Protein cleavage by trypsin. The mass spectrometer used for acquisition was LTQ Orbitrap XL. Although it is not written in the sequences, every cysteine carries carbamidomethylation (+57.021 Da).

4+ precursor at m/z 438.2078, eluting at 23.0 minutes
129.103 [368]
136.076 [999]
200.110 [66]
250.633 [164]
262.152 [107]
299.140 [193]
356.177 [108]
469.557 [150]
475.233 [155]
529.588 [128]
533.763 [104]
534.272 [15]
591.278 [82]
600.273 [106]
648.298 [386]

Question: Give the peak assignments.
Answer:
ion	m/z
y2	262.152
y3++	200.110
y4++	250.633
y9++	533.763
y9+++	356.177
y10++	591.278
y11++	648.298
y12+++	475.233
y13+++	529.588
a2	299.140
immonium Y	136.076

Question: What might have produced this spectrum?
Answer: YYKNDGTRHDTHSR
Confidence in the match: firm